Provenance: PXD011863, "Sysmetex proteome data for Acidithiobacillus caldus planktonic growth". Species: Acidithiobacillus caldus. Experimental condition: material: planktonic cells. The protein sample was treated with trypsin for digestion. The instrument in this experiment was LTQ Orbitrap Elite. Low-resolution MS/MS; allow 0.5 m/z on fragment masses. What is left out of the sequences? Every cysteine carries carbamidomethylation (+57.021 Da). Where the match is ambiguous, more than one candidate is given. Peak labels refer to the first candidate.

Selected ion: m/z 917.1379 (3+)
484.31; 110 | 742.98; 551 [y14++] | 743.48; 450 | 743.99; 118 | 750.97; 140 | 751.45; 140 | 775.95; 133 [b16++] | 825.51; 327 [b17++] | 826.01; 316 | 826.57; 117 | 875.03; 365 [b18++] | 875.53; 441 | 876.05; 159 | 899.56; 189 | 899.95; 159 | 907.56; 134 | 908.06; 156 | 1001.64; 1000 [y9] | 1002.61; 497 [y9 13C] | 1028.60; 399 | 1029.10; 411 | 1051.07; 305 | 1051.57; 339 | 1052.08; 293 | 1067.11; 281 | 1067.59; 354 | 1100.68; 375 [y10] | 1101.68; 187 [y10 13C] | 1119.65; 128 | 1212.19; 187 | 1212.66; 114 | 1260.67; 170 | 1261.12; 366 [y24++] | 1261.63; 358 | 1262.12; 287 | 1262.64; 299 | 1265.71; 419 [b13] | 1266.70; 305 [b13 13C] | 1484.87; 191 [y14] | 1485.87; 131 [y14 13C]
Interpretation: ASAAHGGELGW(+15.99)IVPGMVVPPFAEAIEK
Probability: 0.35
Not ruled out: ASAAH(+15.99)GGELGWIVPGMVVPPFAEAIEK - 0.20
The peaks do not settle the modification site.